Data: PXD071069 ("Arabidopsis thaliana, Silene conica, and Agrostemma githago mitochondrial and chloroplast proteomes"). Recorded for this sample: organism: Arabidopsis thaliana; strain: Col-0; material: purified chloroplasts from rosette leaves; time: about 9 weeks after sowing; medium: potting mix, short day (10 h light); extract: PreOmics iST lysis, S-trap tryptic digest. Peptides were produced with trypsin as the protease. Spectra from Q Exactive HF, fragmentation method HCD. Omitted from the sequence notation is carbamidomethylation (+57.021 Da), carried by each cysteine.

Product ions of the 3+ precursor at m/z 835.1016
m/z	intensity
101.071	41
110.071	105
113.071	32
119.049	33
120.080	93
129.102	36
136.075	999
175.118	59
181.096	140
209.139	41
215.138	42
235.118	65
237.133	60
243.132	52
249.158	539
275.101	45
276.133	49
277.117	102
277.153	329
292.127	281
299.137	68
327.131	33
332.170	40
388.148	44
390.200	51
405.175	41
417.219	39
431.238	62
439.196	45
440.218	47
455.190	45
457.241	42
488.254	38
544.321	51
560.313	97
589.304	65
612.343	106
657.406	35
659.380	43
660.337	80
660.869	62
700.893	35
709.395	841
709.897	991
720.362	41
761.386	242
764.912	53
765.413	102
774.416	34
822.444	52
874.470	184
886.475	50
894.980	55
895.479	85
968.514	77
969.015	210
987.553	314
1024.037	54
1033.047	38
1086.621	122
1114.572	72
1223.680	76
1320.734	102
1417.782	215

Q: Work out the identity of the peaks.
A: {"y1 +R": 175.118, "y4 +AGN": 417.219, "y5 +A": 488.254, "y6 +T": 589.304, "y7 +A": 660.337, "y8 +T": 761.386, "y9 +I": 874.470, "y10 +L": 987.553, "y11 +V": 1086.621, "y12 +H": 1223.680, "y12²⁺": 612.343, "y13 +P": 1320.734, "y13²⁺": 660.869, "y14 +P": 1417.782, "y14²⁺": 709.395, "y17²⁺ +ELE": 894.980, "y18²⁺ +F": 968.514, "b2 +LY": 277.153, "b3 +Y": 440.218, "y15-H2O²⁺": 764.912, "y19-NH3²⁺": 1024.037, "a2": 249.158, "int HV-CO": 209.139, "int IT": 215.138, "int PH": 235.118, "int HV": 237.133, "int EL": 243.132, "int QF": 276.133, "int FE": 277.117, "int YQ": 292.127, "int YY-CO": 299.137, "int YY": 327.131, "int PPH": 332.170, "int FEL": 390.200, "int QFE": 405.175, "int PPHV": 431.238, "int YQF": 439.196, "int YYQ": 455.190, "int PPHVL": 544.321, "int PPHVLI": 657.406, "immonium Q": 101.071, "immonium H": 110.071, "immonium F": 120.080, "immonium Y": 136.075, "y14²⁺ 13C": 709.897, "y17²⁺ 13C": 895.479}

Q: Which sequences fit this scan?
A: LYYQFELEPPHVLITATAAGNR
Confidence: high, 99%

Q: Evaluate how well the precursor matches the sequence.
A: Error in ppm: -3.1 (calculated m/z 835.1042).